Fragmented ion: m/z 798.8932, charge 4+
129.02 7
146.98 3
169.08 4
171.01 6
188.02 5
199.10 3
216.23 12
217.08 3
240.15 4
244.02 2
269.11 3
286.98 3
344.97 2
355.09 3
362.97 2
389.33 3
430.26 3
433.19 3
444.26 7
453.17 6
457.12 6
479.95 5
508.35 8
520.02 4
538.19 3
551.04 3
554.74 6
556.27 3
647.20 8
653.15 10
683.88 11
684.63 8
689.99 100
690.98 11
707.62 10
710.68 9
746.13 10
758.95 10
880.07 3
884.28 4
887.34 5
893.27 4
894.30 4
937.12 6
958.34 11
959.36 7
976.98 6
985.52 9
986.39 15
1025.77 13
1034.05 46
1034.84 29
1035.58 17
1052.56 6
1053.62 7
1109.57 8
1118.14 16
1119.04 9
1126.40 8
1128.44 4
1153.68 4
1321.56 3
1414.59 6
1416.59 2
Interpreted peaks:
- 146.98: y1+ +K
- 1052.56: y8+
- 1414.59: y11+ +PHQ
- 880.07: y14++ +NTE
- 937.12: y15++ +N
- 985.52: y16++ +P
- 1034.05: y17++ +P
- 689.99: y17+++
- 1118.14: y19++ +PA
- 1153.68: y20++ +A
- 216.23: b2+ +NT
- 286.98: b3+ +A
- 887.34: b8+
- 444.26: b8++
- 958.34: b9+ +A
- 1126.40: b11+ +PA
- 129.02: y1-H2O+
- 1035.58: y8-NH3+
- 269.11: b3-H2O+
- 1416.59: b14-H2O+
- 188.02: a2+
- 746.13: b21-H2O+++ or y19+++
- 959.36: b9+ isotope
Likeliest peptide: NTASQKEQAPAPPNNTEPHQLNDYLMRK
Chance of being right: 0.90
Other contenders: none close
Theoretical neutral mass: 3191.5418 Da
Error: +0.6 ppm
Matched intensity: 53%
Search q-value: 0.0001
From protein: MGC68514 protein (tprg1.L, Q6P416)
Position in protein: 27-54
Organism: Xenopus laevis
Residues whose order the peaks leave open: N1-T2, S4-Q8, P10-A11, N15-E17, P18-Q20, L21-R27

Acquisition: The sample was obtained from Xenopus laevis. The sample: material: egg extract; extract: biotinylated H3.3 N-terminal tail peptide pull-down, streptavidin beads. Enzymatic digestion was performed using trypsin. Instrument: Orbitrap Fusion; fragmentation: HCD. Fragments were measured at unit resolution, so match them within 0.5 m/z.